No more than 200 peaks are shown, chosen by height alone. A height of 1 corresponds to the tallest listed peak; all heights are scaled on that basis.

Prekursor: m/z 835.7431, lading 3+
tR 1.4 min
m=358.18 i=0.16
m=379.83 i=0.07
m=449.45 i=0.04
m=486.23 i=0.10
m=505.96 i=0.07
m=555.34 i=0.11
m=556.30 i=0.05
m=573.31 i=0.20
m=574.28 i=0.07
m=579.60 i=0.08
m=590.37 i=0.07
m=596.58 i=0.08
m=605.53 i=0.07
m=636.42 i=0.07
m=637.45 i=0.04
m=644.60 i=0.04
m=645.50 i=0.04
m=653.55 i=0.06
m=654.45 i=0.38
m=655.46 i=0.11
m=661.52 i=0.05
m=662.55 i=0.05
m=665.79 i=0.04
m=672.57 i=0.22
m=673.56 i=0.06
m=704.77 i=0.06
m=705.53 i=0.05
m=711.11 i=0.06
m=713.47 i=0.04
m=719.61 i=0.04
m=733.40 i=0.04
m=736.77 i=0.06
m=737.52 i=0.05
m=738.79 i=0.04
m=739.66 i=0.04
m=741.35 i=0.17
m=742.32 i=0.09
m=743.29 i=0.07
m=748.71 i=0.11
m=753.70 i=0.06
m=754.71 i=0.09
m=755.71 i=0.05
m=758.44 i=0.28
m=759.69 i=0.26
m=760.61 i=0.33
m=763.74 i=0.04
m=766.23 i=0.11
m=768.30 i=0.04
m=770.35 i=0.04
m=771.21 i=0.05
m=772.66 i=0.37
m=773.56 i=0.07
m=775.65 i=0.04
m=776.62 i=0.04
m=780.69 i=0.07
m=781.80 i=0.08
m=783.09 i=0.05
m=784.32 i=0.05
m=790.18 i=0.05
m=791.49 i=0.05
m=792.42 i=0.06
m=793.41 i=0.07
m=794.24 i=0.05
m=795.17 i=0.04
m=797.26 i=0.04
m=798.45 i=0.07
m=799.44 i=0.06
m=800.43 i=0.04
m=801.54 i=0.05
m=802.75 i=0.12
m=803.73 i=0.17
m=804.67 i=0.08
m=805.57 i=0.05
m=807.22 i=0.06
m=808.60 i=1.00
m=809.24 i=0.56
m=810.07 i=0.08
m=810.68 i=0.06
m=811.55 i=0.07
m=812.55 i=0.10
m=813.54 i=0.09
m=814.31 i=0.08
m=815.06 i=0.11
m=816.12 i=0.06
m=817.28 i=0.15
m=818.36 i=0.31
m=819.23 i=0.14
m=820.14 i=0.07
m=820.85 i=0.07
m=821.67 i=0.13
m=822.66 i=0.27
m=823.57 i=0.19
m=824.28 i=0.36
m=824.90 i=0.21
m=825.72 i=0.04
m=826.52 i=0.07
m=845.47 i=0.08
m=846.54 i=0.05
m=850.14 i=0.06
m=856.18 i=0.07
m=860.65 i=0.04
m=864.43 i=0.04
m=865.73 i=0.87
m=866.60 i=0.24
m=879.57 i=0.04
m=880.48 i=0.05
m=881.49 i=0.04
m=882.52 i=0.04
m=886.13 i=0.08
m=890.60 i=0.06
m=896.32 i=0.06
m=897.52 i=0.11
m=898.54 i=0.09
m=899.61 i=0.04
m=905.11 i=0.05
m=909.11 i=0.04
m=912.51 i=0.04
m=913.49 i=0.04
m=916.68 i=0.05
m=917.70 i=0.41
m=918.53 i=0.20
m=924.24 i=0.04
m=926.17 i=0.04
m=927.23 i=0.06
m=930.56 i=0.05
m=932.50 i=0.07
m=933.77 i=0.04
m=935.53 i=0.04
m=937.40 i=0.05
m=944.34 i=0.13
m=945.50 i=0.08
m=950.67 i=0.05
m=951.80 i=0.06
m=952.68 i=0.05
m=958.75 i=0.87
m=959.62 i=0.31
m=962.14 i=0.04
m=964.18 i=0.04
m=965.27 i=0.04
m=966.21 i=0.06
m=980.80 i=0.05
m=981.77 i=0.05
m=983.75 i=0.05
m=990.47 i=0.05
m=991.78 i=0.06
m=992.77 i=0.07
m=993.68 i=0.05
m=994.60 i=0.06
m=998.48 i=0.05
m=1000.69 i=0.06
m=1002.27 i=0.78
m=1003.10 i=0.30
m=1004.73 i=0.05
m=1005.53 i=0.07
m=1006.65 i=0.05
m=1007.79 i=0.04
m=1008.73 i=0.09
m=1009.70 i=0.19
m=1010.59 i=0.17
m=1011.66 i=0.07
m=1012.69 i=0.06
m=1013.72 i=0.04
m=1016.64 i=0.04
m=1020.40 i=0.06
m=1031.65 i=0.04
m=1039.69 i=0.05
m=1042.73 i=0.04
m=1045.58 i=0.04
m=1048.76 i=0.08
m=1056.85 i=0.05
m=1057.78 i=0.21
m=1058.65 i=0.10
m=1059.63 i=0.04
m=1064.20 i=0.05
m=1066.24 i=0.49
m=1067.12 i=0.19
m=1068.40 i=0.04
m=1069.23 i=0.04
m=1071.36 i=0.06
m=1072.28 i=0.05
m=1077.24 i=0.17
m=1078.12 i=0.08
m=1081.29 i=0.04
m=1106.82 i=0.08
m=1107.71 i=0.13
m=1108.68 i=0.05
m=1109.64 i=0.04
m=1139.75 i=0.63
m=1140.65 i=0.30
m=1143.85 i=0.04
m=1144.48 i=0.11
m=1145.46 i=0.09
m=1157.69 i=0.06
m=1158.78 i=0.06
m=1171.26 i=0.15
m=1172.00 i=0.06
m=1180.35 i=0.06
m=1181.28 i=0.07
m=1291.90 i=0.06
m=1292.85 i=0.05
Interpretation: QVM(ox)QSWADAEWFLSRPPLAEK
Confidence: 99%
Modified residues: oxidation on M3 | Calculated monoisotopic mass: 2504.2158 Da | Matched intensity: 28% | Bond coverage: 11 of 20 | Precursor neutral mass: 2504.207 Da | Residues the ladder does not order: Q1-V2, A7-D8, A9-E10, S14-R15, P16-K21
Matched peaks: 358.18 = b3-17, 579.60 = y10(2+), 654.45 = y6, 655.46 = y6 M+1, 672.57 = y11(2+), 748.71 = b12(2+), 772.66 = y13(2+), 865.73 = y15(2+), 897.52 = y8, 917.70 = b15-18(2+), 944.34 = b8-18, 945.50 = b8-18 M+1, 958.75 = y16(2+), 1002.27 = y17(2+), 1066.24 = y18(2+), 1139.75 = y19(2+), 1144.48 = b10-18, 1145.46 = b10-18 M+1, 1157.69 = y10, 1158.78 = y10 M+1, 1171.26 = b20-18(2+)

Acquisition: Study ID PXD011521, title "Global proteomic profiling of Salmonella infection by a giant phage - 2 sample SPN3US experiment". The protease here was trypsin. The instrument in this experiment was LTQ Orbitrap Velos. Fragment tolerance: 0.5 m/z.